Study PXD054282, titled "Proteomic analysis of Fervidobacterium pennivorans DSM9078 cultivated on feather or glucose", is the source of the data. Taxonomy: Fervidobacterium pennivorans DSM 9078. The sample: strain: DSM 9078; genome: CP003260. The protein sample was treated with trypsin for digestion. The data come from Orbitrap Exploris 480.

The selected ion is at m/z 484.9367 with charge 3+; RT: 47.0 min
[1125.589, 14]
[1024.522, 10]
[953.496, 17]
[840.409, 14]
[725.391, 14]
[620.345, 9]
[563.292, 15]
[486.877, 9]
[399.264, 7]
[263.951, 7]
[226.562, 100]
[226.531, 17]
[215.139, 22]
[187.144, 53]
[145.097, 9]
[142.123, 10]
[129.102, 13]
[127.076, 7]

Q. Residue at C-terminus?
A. Lysine [K].

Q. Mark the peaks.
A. 129.102 (y1-18), 187.144 (a2), 215.139 (b2), 399.264 (internal ITAI), 563.292 (y10^2+), 725.391 (y6), 840.409 (y7), 953.496 (y8), 1024.522 (y9), 1125.589 (y10)

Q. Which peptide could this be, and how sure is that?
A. LTITAIDKYGETK, probability 99%

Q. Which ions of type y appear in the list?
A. y6, y7, y8, y9 and y10.

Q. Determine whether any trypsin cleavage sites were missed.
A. Uncut after K8; total 1.

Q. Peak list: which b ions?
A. b2.